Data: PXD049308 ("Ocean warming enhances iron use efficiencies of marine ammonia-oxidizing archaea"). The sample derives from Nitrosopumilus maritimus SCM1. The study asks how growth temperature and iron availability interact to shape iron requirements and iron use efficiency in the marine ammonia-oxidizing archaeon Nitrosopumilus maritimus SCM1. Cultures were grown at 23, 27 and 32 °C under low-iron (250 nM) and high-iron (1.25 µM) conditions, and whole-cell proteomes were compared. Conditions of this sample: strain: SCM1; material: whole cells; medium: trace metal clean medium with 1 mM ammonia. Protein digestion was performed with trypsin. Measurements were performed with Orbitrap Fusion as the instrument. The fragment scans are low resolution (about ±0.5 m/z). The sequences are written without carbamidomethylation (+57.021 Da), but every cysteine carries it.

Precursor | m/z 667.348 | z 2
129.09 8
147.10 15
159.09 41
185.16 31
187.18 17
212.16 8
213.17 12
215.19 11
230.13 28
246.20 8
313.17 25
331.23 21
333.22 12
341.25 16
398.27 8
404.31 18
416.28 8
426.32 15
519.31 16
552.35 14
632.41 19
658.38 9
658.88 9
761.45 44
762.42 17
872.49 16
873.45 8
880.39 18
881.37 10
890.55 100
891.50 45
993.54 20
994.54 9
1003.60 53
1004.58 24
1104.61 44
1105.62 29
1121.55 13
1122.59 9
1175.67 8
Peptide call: TGATLEEIDSAVK
Estimated confidence: 0.99
Alternative assignments: none
Modifications: none; Monoisotopic mass: 1332.6773 Da; Intensity explained: 75%; Bonds covered: 10 of 12; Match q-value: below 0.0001; Taxon: Nitrosopumilus maritimus; Stretches of unproven order: T1-G2, S10-A11
Ions assigned:
  129.09 y1-18
  147.10 y1
  159.09 b2
  212.16 b3-18
  213.17 b3-17
  230.13 b3
  246.20 y2
  313.17 b4-18
  331.23 b4
  404.31 y4
  416.28 a5
  426.32 b5-18
  519.31 y5
  632.41 y6
  658.38 precursor-18^2
  761.45 y7
  762.42 y7 M+1
  872.49 y8-18
  890.55 y8
  891.50 y8 M+1
  1003.60 y9
  1004.58 y9 M+1
  1104.61 y10
  1105.62 y10 M+1
  1175.67 y11